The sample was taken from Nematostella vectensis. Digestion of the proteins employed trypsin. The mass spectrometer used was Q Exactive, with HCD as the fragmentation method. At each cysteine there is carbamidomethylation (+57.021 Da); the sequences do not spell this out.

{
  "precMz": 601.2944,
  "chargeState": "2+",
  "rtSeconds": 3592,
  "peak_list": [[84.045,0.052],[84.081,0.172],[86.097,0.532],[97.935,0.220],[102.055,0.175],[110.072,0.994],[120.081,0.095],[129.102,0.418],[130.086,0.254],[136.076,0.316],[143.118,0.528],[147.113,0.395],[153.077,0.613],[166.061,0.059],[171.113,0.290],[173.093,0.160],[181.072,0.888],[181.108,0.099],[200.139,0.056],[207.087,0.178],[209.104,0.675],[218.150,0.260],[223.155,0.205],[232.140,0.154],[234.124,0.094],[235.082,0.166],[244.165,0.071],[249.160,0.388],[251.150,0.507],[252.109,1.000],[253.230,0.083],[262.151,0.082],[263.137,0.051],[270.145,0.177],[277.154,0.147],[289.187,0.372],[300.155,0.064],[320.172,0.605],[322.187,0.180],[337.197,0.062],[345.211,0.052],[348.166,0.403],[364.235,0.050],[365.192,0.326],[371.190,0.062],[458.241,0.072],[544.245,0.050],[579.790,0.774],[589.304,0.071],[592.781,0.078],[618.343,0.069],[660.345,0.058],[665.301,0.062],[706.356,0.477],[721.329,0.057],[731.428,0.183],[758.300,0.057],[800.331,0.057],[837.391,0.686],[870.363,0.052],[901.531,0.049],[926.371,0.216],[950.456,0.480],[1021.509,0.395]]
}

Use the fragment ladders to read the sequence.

With a charge of 2+, the precursor at m/z 601.2944 amounts to 1200.574 Da as a neutral molecule.

y series, reading in from the C-terminus, initial value water plus a proton (19.018):
y1 147.113: +128.095 = K
y2 218.150: +71.037 = A
y3 289.187: +71.037 = A
y ion 706.356: +417.169 = an unassigned stretch
y ion 837.391: +131.035 = M
y ion 1021.509: +184.118 = a gap, perhaps A + L/I
Between the last y ion and the whole peptide (MH+): 180.07 = H with the terminal +43.01

Reading from the N-terminal end, the b series starts at a proton (1.007):
b1 181.072: +180.065 = H with the terminal +43.01
b2 252.109: +71.037 = A
b3 365.192: +113.083 = L/I

Putting the steps together: [Carbamyl]-HALM<gap 417.169>AAK. This is not a full sequence. Leu and Ile weigh the same, so both are written L.

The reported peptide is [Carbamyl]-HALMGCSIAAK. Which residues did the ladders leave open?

Gap 417.169 -> GC[Carbamidomethyl]SI (417.168)
Calculated mass 1200.574 Da; observed 1200.574 Da.

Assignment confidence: 90%
Peak labels:
* 147.113 = y1+
* 218.150 = y2+
* 289.187 = y3+
* 706.356 = y7+
* 837.391 = y8+
* 1021.509 = y10+
* 181.072 = b1+
* 252.109 = b2+
* 365.192 = b3+
* 129.102 = y1-H2O+
* 130.086 = y1-NH3+
* 200.139 = y2-H2O+
* 153.077 = a1+
* 337.197 = a3+
* 592.781 = prec-NH3++
* 84.081 = imm(K-NH3)
* 86.097 = imm(L/I)
* 110.072 = imm(H)